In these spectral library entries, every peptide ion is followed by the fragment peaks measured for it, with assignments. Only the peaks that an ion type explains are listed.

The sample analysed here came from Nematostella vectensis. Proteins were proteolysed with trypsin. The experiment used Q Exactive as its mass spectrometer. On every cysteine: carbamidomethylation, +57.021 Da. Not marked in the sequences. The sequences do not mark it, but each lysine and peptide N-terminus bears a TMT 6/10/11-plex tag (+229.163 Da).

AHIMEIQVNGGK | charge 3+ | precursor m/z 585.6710
101.071 15 imm Q
102.055 3 imm E
104.053 14 imm M
110.071 4 imm H
230.169 22 whole tag
242.149 5 int IQ
261.089 8 int ME
301.206 7 b1
374.173 3 int IME
376.274 11 y1
410.270 6 a2
433.295 10 y2
438.264 54 b2
490.316 32 y3
523.353 9 a3
551.348 53 b3
587.332 10 y4-17
604.359 42 y4
654.393 5 a4
682.388 28 b4
686.400 4 y5-17
703.426 18 y5
783.435 14 a5
811.430 100 b5
814.458 6 y6-17
831.485 4 y6
896.520 8 a6
924.514 17 b6
1052.571 6 b7
ID confidence: 0.99

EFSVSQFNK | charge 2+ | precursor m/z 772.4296
230.169 100 whole tag
331.216 17 a1
359.211 41 b1
376.274 40 y1
478.284 7 a2
490.316 24 y2
506.280 17 b2
593.311 28 b3
637.384 17 y3
664.384 9 a4
692.379 17 b4
765.442 9 y4
779.410 12 b5
852.474 28 y5
907.468 12 b6
951.542 7 y6
1038.573 12 y7
1054.536 8 b7
1168.580 6 b8
1185.642 13 y8
ID confidence: 0.99

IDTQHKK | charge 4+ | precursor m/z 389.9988
101.071 16 imm Q
110.071 70 imm H
230.169 64 whole tag
315.258 8 a1
343.253 19 b1
376.274 41 y1
458.279 65 b2
531.332 5 a3
559.326 17 b3
659.389 7 a4
669.375 3 b4-18
687.384 16 b4
733.531 76 y2
870.589 100 y3
981.621 31 y4-17
998.647 5 y4
1214.721 5 y6
ID confidence: 0.99

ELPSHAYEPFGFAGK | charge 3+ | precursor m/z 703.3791
110.071 100 imm H
120.080 18 imm F
136.075 13 imm Y
207.112 6 int AY-28
209.102 3 int HA
217.133 19 int PF-28
230.169 33 whole tag
235.107 4 int AY
245.127 8 int PF
302.148 10 int PFG
359.211 12 b1
376.274 16 y1
433.295 34 y2
472.295 24 b2
504.332 35 y3
569.347 4 b3
628.384 5 a4
638.369 12 b4-18
651.400 14 y4
656.379 50 b4
708.421 33 y5
765.442 51 a5
775.427 29 b5-18
793.438 91 b5
836.480 11 a6
846.464 4 b6-18
855.489 14 y6
864.475 74 b6
952.541 42 y7
999.542 11 a7
1027.538 15 b7
1081.583 4 y8
1128.584 5 a8
1156.579 20 b8
ID confidence: 0.99

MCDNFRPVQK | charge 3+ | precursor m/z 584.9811
112.087 10 imm R-17
120.081 33 imm F
230.169 100 whole tag
333.214 7 a1
361.209 15 b1
376.274 39 y1
487.306 7 y2-17
504.332 24 y2
521.239 10 b2
603.400 10 y3
636.266 44 b3
700.452 70 y4
750.307 25 b4
839.527 10 y5-17
897.376 10 b5
1025.482 9 a6
1036.450 10 b6-17
1053.476 19 b6
1117.663 54 y7
1392.717 13 y9
ID confidence: 0.99